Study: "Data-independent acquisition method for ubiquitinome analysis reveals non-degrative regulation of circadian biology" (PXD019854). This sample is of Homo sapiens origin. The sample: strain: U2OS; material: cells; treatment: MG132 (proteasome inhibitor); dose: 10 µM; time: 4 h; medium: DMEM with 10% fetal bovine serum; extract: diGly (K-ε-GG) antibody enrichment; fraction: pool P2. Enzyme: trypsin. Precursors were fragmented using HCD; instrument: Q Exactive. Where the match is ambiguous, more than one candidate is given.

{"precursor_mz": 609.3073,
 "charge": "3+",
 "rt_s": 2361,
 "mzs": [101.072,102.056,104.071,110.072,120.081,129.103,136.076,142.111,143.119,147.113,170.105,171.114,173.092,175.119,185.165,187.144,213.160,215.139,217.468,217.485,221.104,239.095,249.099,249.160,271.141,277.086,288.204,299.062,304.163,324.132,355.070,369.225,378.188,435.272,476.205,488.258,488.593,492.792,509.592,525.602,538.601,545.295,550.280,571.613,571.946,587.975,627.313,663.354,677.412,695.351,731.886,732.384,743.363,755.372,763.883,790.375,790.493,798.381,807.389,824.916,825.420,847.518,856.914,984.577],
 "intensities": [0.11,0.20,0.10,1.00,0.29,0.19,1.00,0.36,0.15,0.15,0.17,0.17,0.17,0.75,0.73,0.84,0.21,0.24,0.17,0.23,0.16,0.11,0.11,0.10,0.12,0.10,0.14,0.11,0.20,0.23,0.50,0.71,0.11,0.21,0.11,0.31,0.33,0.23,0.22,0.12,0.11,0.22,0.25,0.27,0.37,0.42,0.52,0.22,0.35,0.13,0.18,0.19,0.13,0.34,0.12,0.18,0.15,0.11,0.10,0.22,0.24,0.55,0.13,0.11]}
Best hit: IGEHM(+15.99)EEHGIK(+114.04)FIR
Confidence in the match: high
Modified residues: oxidation on M5 and a diglycine remnant of ubiquitin on K11; Monoisotopic mass: 1824.8941 Da; Precursor mass error: +3.3 ppm; Share of listed intensity explained: 44%; Bond coverage: 11 of 13; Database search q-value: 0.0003; From protein: Thioredoxin reductase 1, cytoplasmic (TXNRD1, Q16881); Residues: 386-399; Organism: Homo sapiens; Neutral mass: 1824.900 Da; Stretches of unproven order: M5-E7
Explained peaks: 175.12 y1, 288.20 y2, 435.27 y3, 677.41 y4, 790.49 y5, 847.52 y6, 984.58 y7, 492.79 y7++, 695.35 y10++, 763.88 y11++, 509.59 y11+++, 856.91 y13++, 571.61 y13+++, 171.11 b2, 663.35 y10-CH4SO++, 731.89 y11-CH4SO++, 755.37 y11-NH3++, 824.92 y13-CH4SO++, 143.12 a2, 587.98 parent-CH4SO+++, 324.13 internal-GEH, 102.06 imm. E, 110.07 imm. H, 120.08 imm. F, 571.95 y13+++ isotope, 732.38 y11-CH4SO++ isotope, 825.42 y13-CH4SO++ isotope